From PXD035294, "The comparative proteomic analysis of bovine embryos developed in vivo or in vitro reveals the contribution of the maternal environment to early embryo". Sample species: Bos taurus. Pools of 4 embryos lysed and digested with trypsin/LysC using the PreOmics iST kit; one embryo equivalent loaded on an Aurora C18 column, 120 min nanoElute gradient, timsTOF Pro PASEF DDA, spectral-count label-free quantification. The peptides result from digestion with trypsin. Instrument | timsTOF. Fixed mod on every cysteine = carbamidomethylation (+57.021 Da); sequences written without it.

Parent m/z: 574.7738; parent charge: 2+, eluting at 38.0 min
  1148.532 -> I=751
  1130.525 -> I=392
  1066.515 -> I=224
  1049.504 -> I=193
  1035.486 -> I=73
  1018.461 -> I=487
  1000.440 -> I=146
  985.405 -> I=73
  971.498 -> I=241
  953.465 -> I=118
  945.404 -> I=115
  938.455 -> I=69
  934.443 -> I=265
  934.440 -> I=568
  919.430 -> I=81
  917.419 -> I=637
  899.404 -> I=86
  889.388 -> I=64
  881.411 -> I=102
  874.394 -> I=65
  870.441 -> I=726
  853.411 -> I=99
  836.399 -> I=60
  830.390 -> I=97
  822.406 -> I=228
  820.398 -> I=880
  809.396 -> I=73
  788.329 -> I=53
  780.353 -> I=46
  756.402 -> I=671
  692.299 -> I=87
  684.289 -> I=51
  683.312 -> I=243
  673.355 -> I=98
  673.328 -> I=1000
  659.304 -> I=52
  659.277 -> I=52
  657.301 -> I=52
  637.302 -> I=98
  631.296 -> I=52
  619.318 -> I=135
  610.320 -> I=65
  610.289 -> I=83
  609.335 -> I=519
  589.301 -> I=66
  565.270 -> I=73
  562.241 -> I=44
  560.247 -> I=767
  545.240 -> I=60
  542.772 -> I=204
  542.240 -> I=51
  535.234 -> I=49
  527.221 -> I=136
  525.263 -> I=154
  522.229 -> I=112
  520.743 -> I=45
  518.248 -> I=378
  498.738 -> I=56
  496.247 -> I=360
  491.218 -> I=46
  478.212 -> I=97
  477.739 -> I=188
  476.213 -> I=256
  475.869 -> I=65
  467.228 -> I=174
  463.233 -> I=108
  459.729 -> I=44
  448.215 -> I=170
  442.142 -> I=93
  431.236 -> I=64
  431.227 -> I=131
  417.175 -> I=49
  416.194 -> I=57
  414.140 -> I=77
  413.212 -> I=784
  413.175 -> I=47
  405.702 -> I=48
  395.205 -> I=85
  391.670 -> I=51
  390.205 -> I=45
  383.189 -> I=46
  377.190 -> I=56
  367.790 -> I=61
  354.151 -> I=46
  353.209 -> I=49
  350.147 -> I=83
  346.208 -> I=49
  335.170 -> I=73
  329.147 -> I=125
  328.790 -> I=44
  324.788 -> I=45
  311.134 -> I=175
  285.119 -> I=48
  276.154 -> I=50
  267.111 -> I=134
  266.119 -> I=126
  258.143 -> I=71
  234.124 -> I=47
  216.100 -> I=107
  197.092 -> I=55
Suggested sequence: (ac)-ATNFLM(ox)HEK, 99%
PTMs: acetylation on the N-terminus and oxidation on M6
Elemental formula: C50H77N13O16S
Cleavages seen: 7 of 8
Neutral mass: 1147.533 Da
Residues whose order the peaks leave open: E8-K9
Fragment annotation: b2-H2O = 197.092, y2-H2O = 258.143, y2 = 276.154, b3-H2O = 311.134, b3 = 329.147, y3-H2O = 395.205, y3 = 413.212, internal M(ox)HE = 414.140, a4 = 448.215, b4 = 476.213, y4-CH4SO = 496.247, y8^2 = 518.248, y4-H2O = 542.240, p-CH4SO^2 = 542.772, y4 = 560.247, b5 = 589.301, y5-CH4SO = 609.335, y5 = 673.328, y6-CH4SO = 756.402, b7-CH4SO = 809.396, y6 = 820.398, y7-CH4SO = 870.441, y7-NH3 = 917.419, y7 = 934.443, b8-NH3 = 985.405, y8-NH3 = 1018.461, y8 = 1035.486, p = 1148.532